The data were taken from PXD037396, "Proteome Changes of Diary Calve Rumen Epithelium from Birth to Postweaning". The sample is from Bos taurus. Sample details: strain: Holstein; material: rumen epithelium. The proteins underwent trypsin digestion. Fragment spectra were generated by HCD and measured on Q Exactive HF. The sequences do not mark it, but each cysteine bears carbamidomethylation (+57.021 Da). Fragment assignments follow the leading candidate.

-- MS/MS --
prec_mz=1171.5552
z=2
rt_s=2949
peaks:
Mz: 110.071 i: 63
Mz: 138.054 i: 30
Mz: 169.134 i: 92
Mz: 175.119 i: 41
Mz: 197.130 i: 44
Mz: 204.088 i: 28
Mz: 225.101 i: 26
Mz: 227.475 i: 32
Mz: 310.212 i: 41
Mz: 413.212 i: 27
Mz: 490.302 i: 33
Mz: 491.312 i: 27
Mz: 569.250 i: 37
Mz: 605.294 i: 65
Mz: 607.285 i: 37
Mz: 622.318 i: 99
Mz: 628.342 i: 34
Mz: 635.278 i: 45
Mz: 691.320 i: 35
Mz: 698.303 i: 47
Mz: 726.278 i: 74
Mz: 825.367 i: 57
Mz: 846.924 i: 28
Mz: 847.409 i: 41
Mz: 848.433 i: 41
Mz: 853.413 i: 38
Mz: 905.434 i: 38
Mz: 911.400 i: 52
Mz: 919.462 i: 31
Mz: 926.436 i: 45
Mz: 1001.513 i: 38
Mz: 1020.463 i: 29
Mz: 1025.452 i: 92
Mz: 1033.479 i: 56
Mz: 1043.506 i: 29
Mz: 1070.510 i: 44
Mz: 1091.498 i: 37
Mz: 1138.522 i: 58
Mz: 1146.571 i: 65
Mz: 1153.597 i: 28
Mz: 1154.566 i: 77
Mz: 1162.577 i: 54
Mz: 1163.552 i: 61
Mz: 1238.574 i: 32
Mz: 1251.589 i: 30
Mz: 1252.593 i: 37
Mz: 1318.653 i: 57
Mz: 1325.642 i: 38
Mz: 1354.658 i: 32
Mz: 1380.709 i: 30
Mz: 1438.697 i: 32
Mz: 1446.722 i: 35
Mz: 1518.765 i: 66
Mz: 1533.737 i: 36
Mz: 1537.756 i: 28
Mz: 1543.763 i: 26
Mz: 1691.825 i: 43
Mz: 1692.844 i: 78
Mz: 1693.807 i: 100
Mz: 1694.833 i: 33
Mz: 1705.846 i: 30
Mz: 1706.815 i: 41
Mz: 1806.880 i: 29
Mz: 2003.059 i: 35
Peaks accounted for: {"immonium H": 110.071, "y3": 413.212, "y5": 691.320, "y9": 1033.479, "y19-H2O++": 1070.510, "y10": 1146.571, "p-H2O++": 1162.577, "y12": 1318.653, "y14": 1518.765}
Likeliest peptide: ALCNHEVTVTAIGIGDMFHEK 0.90
PTMs: only the fixed ones | Elemental formula: C101H160N28O32S2 | Explained intensity: 16% | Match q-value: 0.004 | Source protein: Collagen alpha-2(VI) chain (COL6A2, A0AAA9TXG2) | Position in protein: 754-774 | Neutral mass: 2341.096 Da